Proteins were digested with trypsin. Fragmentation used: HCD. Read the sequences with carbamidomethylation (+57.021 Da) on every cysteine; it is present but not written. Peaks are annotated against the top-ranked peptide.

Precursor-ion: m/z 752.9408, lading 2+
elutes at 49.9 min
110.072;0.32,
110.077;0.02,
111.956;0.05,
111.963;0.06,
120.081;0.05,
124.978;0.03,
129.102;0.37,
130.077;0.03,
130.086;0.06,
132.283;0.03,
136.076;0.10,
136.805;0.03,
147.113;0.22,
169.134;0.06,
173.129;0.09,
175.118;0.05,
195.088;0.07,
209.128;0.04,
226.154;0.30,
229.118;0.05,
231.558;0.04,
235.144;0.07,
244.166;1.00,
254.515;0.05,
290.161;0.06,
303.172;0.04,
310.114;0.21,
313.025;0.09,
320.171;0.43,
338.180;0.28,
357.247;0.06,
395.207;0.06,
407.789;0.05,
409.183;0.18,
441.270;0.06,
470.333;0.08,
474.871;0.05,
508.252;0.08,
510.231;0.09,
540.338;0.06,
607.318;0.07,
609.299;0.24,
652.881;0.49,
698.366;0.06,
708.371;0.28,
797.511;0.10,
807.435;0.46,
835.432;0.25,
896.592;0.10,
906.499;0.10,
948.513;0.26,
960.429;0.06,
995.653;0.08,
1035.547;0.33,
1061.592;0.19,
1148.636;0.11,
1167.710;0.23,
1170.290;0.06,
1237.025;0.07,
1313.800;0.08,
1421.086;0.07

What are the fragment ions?
110.072	imm H
129.102	y1-H2O+
130.086	y1-NH3+
147.113	y1+
173.129	a2+
195.088	int HG
226.154	y2-H2O+
229.118	int VE
244.166	y2+
310.114	int HGD
320.171	b3-H2O+
338.180	b3+
357.247	y3+
395.207	b4+
409.183	int HGDV
441.270	int VVEL
470.333	y4+
510.231	b5+
609.299	b6+
652.881	y12++
708.371	b7+
797.511	y7+
807.435	b8+
896.592	y8+
906.499	b9+
995.653	y9+
1035.547	b10+
1148.636	b11+
1167.710	y11+

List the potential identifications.
SIHGDVVVVELLPK (confidence 99%)

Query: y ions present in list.
y1, y2, y3, y4, y7, y8, y9, y11 and y12.

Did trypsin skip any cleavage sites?
No missed cleavages.